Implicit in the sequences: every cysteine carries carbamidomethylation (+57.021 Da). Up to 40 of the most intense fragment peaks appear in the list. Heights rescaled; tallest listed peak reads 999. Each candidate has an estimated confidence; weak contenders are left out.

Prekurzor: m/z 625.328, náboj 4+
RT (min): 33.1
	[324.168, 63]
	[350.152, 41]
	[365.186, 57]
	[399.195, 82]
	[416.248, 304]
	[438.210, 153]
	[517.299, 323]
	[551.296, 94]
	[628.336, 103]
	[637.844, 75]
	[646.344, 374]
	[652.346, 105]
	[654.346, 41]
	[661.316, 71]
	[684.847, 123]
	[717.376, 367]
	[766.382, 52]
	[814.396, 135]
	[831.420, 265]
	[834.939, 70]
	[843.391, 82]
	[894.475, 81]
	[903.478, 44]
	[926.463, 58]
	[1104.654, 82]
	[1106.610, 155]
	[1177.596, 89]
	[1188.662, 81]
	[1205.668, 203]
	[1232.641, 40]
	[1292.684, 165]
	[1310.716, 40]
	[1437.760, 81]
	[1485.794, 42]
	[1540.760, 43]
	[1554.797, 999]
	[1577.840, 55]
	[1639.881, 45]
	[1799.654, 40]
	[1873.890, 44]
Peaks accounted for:
* 324.17 = b3
* 416.25 = y4
* 438.21 = b4
* 517.30 = y5
* 551.30 = b5
* 628.34 = y6-H2O
* 637.84 = b12-H2O++
* 646.34 = y6
* 652.35 = b6
* 661.32 = int. PLTSFD
* 717.38 = y7
* 766.38 = b7
* 814.40 = y8-NH3
* 831.42 = y8
* 894.48 = b8
* 1205.67 = b11
* 1292.68 = b12
* 1554.80 = b14
Best candidate: SVHNLTNKPLTSFDLNAETPTAK (99%)
Theoretical neutral mass: 2497.2813 Da
Share of listed intensity explained: 73%
Bond coverage: 14 of 22
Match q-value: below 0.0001
Source protein: Cell division protein FtsZ (ftsZ, A5FIX1)
Position in protein: 351-373
Organism: Flavobacterium johnsoniae
Measured neutral mass: 2497.283 Da
Residues whose order the peaks leave open: S1-H3, P9-T11, F13-D14, P20-K23

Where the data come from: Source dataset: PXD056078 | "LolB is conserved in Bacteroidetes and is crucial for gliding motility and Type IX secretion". Taxonomy: Flavobacterium johnsoniae. The protein sample was treated with trypsin for digestion. Run on timsTOF Pro.